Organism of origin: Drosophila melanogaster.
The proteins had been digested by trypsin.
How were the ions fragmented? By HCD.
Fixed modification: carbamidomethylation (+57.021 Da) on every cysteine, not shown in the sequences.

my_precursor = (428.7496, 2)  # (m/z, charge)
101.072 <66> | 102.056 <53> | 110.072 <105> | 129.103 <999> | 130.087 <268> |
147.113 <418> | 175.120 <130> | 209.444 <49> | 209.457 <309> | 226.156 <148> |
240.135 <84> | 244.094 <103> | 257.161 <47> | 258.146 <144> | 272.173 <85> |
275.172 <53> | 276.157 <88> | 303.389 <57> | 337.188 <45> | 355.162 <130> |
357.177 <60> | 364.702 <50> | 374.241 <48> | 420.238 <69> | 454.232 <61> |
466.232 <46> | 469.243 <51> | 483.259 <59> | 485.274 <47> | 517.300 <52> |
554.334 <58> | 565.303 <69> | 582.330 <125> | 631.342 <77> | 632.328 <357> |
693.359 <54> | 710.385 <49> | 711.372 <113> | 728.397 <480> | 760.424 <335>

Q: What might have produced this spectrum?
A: KPEQVQK [confident]

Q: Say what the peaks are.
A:
101.072: imm. Q
102.056: imm. E
129.103: y1-H2O+
130.087: y1-NH3+
147.113: y1+
226.156: b2+
257.161: y2-H2O+
258.146: y2-NH3+
275.172: y2+
337.188: b3-H2O+
355.162: int PEQ
357.177: int EQV
364.702: y6++
374.241: y3+
420.238: p-NH3++
454.232: int PEQV
466.232: b4-NH3+
483.259: b4+
485.274: y4-NH3+
554.334: a5+
565.303: b5-NH3+
582.330: b5+
631.342: y5+
693.359: b6-NH3+
710.385: b6+
711.372: y6-NH3+
728.397: y6+

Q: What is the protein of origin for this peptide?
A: Aspartate aminotransferase (Got2-RA, H5V866), residues 389 to 395 (other genes whose proteins hold it: 1).

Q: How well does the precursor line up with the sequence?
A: Calculated m/z: 428.7480; error: +3.8 ppm.

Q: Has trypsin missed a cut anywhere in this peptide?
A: Zero missed sites.